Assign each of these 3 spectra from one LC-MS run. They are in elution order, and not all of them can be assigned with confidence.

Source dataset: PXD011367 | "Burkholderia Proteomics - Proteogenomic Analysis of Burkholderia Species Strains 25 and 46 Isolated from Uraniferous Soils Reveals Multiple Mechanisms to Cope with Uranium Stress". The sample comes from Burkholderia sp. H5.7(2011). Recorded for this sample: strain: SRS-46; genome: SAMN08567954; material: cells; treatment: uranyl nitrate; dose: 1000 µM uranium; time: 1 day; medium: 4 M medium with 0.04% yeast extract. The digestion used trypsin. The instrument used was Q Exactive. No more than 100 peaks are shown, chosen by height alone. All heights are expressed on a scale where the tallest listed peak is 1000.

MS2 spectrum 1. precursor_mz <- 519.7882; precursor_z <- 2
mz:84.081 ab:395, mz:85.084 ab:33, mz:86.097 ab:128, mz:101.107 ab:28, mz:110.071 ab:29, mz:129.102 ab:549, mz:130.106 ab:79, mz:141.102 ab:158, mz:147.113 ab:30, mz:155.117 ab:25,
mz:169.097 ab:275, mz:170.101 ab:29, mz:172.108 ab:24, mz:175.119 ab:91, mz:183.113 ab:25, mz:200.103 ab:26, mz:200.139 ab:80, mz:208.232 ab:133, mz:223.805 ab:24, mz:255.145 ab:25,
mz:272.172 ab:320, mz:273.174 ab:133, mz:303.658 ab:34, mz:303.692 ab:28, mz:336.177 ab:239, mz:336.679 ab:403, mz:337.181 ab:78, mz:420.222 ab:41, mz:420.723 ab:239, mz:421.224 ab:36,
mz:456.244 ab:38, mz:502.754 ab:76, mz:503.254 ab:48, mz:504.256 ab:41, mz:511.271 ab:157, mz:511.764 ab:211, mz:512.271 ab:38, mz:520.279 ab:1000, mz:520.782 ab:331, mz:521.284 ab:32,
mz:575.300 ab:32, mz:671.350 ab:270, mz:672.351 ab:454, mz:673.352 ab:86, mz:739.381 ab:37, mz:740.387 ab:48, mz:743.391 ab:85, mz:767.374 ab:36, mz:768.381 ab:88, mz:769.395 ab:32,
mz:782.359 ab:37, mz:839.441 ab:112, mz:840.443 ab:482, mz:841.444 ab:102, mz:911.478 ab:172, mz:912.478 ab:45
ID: not identified
Observed mass: 1037.562 Da

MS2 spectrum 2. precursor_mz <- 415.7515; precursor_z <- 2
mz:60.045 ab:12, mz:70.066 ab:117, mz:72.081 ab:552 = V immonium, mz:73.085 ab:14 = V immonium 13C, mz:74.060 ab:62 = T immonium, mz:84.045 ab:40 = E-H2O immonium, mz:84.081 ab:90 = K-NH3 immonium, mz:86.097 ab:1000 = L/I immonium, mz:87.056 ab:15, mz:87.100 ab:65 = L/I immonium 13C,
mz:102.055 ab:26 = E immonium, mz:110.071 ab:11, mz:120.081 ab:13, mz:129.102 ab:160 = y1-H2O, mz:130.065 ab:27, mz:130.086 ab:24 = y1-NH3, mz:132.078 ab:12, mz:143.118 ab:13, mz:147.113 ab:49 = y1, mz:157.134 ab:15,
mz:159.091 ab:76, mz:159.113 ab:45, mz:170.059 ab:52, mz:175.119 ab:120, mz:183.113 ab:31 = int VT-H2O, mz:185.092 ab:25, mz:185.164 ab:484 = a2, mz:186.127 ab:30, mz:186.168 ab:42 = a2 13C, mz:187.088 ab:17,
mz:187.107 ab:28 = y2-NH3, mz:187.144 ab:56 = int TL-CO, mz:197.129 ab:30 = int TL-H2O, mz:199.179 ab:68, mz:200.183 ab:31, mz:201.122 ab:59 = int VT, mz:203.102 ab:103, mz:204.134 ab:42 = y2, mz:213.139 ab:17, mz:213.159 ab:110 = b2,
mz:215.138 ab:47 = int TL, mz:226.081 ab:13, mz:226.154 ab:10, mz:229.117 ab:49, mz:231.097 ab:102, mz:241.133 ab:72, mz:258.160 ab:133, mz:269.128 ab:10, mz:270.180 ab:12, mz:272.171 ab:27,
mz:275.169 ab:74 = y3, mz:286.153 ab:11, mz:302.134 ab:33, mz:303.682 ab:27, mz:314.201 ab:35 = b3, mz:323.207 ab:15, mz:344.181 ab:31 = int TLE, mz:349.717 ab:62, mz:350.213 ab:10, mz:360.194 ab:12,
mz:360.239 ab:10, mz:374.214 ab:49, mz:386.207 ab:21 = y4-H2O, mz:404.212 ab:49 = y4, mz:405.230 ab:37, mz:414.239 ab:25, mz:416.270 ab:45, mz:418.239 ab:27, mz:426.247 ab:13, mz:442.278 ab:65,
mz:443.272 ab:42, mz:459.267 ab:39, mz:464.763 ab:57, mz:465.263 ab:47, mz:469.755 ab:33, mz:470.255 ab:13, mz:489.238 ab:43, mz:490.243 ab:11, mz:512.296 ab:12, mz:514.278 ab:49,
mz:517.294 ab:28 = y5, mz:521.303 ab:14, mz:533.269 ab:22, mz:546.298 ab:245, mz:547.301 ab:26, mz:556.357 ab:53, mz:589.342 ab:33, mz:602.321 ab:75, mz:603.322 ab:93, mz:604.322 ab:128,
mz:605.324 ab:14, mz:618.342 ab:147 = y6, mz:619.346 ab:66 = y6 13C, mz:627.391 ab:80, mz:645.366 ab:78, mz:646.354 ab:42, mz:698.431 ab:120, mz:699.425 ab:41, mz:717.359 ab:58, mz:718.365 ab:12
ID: LVTLEAGK (fairly confident, 90%)
Modifications: none; Precursor mass error: -3.0 ppm; Observed mass: 829.488 Da; Residues whose order the peaks leave open: L1-V2
Looks chimeric with: WVSVGQR (2+, m/z 416.23): y1 175.12, b2 286.15, y3 360.19, y4 459.27, y5 546.30, y6 645.37

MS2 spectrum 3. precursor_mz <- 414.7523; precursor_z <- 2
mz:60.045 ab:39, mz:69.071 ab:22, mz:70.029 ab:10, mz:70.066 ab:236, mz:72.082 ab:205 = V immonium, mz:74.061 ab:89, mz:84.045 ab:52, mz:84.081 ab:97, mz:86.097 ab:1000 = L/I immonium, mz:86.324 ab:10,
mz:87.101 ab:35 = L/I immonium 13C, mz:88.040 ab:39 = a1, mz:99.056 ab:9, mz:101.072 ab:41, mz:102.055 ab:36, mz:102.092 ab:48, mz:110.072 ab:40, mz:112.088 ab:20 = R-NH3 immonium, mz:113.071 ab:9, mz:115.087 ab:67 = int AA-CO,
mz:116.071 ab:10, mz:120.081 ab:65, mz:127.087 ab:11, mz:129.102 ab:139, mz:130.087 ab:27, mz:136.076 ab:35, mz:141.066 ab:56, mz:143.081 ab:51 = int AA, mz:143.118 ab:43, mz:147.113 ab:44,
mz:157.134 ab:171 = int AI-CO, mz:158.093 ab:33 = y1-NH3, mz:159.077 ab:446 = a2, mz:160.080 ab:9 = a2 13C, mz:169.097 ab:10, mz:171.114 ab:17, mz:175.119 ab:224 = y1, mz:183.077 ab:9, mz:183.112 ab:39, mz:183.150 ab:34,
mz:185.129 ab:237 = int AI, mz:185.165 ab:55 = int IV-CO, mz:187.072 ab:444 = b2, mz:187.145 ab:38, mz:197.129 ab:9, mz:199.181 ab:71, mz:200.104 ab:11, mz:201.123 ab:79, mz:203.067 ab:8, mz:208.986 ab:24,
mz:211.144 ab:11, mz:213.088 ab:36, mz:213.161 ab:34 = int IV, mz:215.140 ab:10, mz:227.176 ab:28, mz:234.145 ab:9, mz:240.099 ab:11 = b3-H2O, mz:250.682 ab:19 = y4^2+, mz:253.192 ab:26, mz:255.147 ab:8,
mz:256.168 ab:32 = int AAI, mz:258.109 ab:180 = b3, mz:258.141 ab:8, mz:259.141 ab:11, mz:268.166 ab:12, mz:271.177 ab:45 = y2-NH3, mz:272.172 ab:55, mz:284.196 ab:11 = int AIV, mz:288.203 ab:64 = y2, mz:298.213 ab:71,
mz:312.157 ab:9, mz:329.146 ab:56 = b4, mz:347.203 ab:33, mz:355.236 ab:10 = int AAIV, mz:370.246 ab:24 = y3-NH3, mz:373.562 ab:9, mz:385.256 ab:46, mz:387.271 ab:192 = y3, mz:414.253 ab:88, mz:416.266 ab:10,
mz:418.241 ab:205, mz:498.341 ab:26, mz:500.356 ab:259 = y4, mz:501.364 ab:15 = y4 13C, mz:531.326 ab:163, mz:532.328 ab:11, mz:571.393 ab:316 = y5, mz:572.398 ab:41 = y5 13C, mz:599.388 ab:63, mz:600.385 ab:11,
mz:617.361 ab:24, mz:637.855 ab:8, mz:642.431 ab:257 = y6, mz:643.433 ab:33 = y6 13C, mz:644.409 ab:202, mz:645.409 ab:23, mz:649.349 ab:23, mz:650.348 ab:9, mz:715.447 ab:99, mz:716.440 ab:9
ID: DAAAIVLR (fairly confident, 95%)
Modifications: none; Precursor mass error: +4.3 ppm; Observed mass: 827.490 Da; Residues whose order the peaks leave open: D1-A2